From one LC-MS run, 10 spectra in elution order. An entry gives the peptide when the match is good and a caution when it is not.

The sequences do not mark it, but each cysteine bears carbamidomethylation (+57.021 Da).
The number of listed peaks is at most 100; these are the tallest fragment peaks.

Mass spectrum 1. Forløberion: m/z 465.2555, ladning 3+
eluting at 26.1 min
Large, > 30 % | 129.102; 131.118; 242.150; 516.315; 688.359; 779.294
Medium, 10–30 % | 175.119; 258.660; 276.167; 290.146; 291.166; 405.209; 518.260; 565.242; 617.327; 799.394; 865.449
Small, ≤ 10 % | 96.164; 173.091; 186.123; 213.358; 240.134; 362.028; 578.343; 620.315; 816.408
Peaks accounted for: none
Assignment: unknown

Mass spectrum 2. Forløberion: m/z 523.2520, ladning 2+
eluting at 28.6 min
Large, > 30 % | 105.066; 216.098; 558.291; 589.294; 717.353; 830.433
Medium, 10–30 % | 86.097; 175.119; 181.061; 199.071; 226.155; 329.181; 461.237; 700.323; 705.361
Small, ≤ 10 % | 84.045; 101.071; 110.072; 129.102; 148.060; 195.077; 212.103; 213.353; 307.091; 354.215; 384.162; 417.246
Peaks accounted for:
558.291 → y5
705.361 → y6
461.237 → y4
101.071 → imm Q
195.077 → b2-NH3
212.103 → b2
84.045 → imm E-H2O
148.060 → y1
Assignment: NPEFPKQGE
Assignment confidence: 95%
Likely co-fragmented peptide: SQIQGDELR (2+, m/z 523.27): y1 175.119, b2 216.098, b3 329.181, y3 417.246, y5 589.294, y6 717.353, y7 830.433

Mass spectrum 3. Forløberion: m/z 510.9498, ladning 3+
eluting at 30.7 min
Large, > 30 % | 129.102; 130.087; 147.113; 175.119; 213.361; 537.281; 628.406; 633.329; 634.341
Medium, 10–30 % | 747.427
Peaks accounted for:
175.119 → y1
634.341 → b12-H2O^2
628.406 → y6
537.281 → b10^2
Assignment: RADRSTSEGLIVAR
Assignment confidence: 60%

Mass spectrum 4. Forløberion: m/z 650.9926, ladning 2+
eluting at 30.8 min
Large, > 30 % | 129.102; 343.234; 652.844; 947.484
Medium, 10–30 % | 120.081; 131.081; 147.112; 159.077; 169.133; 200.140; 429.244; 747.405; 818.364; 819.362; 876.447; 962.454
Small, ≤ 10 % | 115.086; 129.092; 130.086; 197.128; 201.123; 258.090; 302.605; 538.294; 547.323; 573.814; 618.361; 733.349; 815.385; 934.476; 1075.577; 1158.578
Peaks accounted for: none
Assignment: none found

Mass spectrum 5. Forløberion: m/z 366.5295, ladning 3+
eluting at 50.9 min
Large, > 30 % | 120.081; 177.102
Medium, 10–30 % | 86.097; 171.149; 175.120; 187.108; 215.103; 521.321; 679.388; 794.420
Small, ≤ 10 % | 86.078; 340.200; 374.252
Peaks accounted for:
120.081 → imm F
177.102 → a2
175.120 → y1
679.388 → y6
521.321 → y4
794.420 → y7
215.103 → VD internal
187.108 → VD-CO internal
374.252 → y3
340.200 → y6^2
Assignment: GFVDSAFAKR
Assignment confidence: 99%

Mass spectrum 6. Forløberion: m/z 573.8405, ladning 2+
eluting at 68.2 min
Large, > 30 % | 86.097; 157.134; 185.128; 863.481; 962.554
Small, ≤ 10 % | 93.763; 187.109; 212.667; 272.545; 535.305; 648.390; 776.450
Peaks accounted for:
157.134 → a2
185.128 → b2
863.481 → y8
86.097 → imm L/I
962.554 → y9
776.450 → y7
535.305 → y5
648.390 → y6
187.109 → VS internal
Assignment: AIVSQLTSSLK
Assignment confidence: 80%
Also possible: AIVSQLSTSLK (10%)

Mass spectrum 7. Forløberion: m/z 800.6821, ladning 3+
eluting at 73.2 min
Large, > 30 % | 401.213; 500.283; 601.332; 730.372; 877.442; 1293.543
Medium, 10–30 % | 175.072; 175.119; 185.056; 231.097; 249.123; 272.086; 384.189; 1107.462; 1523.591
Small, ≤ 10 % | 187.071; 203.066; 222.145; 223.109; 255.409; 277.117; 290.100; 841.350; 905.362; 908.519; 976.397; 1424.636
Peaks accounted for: none
Assignment: unknown

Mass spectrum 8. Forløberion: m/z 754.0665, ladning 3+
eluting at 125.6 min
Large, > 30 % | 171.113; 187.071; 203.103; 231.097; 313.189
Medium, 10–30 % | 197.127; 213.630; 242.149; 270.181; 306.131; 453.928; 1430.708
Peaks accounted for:
187.071 → y2-H2O
171.113 → b2
231.097 → TE internal
203.103 → TE-CO internal
313.189 → AVAA internal
242.149 → AVA internal
306.131 → y3
270.181 → b3
Assignment: VAVAAGALDGLLDRDAYVALTEG
Assignment confidence: 60%

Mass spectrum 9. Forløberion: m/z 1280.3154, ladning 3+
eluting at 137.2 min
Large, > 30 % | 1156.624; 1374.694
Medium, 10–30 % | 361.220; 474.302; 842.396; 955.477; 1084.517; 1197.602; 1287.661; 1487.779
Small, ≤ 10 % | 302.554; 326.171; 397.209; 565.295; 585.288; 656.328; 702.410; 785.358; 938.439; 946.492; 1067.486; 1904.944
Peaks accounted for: none
Assignment: no peptide assigned

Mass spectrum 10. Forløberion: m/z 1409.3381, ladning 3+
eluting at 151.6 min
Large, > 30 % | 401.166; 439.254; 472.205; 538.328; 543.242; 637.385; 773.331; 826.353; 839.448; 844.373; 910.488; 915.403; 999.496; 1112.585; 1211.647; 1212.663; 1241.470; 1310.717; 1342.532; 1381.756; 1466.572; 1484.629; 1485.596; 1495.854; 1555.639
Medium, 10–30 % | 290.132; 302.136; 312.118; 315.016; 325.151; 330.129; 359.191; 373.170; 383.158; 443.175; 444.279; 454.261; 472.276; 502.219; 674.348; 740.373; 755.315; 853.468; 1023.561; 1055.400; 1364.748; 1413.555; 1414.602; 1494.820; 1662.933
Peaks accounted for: none
Assignment: unidentified

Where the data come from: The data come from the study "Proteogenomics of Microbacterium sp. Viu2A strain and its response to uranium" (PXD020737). The sample originates from Microbacterium sp. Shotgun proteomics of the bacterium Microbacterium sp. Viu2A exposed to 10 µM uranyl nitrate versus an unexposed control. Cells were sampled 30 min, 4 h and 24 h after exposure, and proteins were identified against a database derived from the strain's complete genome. Sample details: strain: Viu2A. Proteins were cut into peptides with trypsin. Acquired on Q Exactive HF.